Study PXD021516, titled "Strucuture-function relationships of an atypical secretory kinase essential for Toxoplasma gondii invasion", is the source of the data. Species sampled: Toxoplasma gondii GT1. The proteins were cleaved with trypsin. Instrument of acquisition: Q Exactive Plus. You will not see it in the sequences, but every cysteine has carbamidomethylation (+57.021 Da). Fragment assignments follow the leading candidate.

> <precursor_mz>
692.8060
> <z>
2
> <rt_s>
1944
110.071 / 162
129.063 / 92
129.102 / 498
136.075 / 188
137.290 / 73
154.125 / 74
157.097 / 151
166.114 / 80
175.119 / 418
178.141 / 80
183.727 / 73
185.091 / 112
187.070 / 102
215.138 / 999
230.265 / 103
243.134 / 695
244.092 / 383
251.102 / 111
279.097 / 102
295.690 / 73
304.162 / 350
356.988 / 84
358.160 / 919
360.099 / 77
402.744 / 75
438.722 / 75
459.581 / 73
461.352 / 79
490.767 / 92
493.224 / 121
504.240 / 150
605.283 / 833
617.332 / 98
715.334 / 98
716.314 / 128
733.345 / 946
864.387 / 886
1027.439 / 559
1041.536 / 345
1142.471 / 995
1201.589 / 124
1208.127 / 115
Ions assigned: {"y_1": 175.12, "y_2": 304.16, "y_4": 504.24, "y_5": 605.28, "y_6": 733.35, "y_7": 864.39, "y_8": 1027.44, "y_9": 1142.47, "b_2": 243.13, "b_3": 358.16, "y_6-H2O": 715.33, "y_6-NH3": 716.31, "a_2": 215.14, "internal DY-CO": 251.10, "internal DY": 279.10, "immonium Y": 136.08}
First choice: LEDYMQTAEER
Assignment confidence: 99%
Formula: C57H89N15O23S
Monoisotopic mass: 1383.5976 Da
Share of listed intensity explained: 71%
Backbone bonds with an ion: 8 of 10
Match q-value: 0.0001
Source protein: Transmembrane protein (TGGT1_269690, S7V563)
Location: 401-411
Neutral mass: 1383.597 Da
Residues the ladder does not order: L1-E2, A8-E9